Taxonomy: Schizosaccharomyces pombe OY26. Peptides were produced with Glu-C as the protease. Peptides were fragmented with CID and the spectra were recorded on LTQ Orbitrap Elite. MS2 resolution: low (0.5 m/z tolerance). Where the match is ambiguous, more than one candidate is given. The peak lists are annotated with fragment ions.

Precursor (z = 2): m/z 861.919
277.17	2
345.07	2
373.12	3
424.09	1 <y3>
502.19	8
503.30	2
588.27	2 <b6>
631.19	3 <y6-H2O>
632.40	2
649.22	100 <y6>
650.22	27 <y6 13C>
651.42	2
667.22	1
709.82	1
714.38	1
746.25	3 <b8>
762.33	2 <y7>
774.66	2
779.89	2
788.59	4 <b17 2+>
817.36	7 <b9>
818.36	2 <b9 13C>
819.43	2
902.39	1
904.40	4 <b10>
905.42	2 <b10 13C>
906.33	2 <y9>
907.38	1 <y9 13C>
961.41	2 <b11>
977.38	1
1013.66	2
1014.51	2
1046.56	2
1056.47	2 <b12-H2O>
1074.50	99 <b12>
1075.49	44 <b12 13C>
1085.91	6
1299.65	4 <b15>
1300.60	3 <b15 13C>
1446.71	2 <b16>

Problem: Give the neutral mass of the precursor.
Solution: 1721.823 Da, the result of (m/z minus 1.00728) times 2.

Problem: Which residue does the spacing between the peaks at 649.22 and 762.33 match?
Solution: The gap amounts to 113.11; the matching residue is leucine or isoleucine (L/I) at residue mass 113.08.

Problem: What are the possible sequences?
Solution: {"ATTSARASASGIPGAFEE": "99%"}